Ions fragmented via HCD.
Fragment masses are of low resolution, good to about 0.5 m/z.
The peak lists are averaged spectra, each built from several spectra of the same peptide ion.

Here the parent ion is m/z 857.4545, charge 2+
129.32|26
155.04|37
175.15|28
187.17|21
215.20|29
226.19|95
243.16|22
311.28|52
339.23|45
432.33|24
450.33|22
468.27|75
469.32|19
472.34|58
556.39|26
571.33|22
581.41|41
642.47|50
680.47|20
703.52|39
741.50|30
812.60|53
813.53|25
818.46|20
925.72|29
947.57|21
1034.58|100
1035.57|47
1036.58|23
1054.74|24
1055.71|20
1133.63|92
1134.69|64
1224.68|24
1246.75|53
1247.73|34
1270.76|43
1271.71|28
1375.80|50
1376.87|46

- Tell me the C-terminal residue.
  Arginine (R).

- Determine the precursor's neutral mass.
  Taking the proton mass 1.00728 off the m/z and then multiplying by 2 gives 1712.894 Da.

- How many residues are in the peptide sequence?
  Residue count: 17.

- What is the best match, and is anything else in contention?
  PGAIEIVSEDTAVTVGR
Confidence in the match: very strong, 99%

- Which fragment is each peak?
  155.04	b2
175.15	y1
215.20	y2-NH3
226.19	b3
311.28	a4
339.23	b4
432.33	y4
450.33	b5-H2O
468.27	b5
469.32	b5 M+1
581.41	b6
680.47	b7
703.52	y7
818.46	y8
947.57	y9
1034.58	y10
1035.57	y10 M+1
1133.63	y11
1134.69	y11 M+1
1246.75	y12
1247.73	y12 M+1
1375.80	y13
1376.87	y13 M+1

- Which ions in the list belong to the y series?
  y1, y4, y7, y8, y9, y10, y11, y12 and y13.

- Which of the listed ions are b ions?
  b2, b3, b4, b5, b6 and b7.

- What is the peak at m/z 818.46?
  The identity of the m/z 818.46 peak is y8: the last 8 residues (DTAVTVGR), charge 1+.

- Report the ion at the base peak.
  Peak m/z 1034.58 -> y10: the last 10 residues (SEDTAVTVGR), charge 1+.